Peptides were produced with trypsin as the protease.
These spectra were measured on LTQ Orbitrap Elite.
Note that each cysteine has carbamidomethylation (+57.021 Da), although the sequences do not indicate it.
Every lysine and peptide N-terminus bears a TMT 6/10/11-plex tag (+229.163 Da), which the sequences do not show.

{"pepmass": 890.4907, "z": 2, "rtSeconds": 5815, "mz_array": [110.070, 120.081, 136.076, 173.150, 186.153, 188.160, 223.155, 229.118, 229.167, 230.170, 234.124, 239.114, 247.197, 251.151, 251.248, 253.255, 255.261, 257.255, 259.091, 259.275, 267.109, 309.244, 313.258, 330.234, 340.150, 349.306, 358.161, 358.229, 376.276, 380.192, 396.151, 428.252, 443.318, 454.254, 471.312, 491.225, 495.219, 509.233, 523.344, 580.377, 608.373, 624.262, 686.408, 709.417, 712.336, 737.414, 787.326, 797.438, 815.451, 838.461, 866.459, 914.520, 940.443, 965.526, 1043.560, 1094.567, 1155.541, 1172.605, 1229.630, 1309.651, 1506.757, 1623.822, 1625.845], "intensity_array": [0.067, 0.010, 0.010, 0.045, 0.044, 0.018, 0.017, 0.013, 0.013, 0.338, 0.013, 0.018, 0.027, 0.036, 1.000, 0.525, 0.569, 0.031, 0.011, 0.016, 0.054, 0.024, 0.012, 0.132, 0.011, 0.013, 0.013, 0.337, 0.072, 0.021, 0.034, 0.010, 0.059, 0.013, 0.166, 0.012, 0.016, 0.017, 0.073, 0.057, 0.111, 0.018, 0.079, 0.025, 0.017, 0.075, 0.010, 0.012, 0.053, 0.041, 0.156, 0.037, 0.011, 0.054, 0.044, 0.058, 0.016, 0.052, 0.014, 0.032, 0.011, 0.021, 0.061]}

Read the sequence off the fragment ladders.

For the precursor at m/z 890.4907 in charge state 2+, the neutral mass is 1778.967 Da.

y series, read from the C-terminus, beginning at water plus a proton (19.018):
y1 376.276: +357.258 = K(+229.16)
y2 523.344: +147.068 = F
y3 686.408: +163.064 = Y
y4 815.451: +129.043 = E
y5 914.520: +99.069 = V
y6 1043.560: +129.040 = E
y7 1172.605: +129.045 = E
The whole peptide (MH+) lies 607.37 above the last y ion, matching a gap of unknown composition

b series (read from the N-terminus; start 1.007, a proton):
b1 358.229: +357.222 = Q with the terminal +229.16
b2 471.312: +113.083 = L/I
b3 608.373: +137.061 = H
b4 737.414: +129.041 = E
b5 866.459: +129.045 = E
b6 965.526: +99.067 = V
b7 1094.567: +129.041 = E
Step from the last b ion to MH+ less water: 667.40 = a gap of unknown composition

We match the spectrum to QLHEEVEYFK, calculated mass 1778.961 Da. These steps cannot tell L from I.

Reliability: very strong, 99%
Fragment matches: 110.07 [imm(H)] | 120.08 [imm(F)] | 136.08 [imm(Y)] | 230.17 [whole tag] | 330.23 [a_1] | 340.15 [int. EEV-H2O] | 358.16 [int. EEV] | 358.23 [b_1] | 376.28 [y_1] | 380.19 [int. LHE] | 396.15 [int. HEE] | 443.32 [a_2] | 471.31 [b_2] | 495.22 [int. HEEV] | 509.23 [int. LHEE] | 523.34 [y_2] | 580.38 [a_3] | 608.37 [b_3] | 686.41 [y_3] | 709.42 [a_4] | 737.41 [b_4] | 797.44 [y_4-H2O] | 815.45 [y_4] | 838.46 [a_5] | 866.46 [b_5] | 914.52 [y_5] | 965.53 [b_6] | 1043.56 [y_6] | 1094.57 [b_7] | 1172.61 [y_7]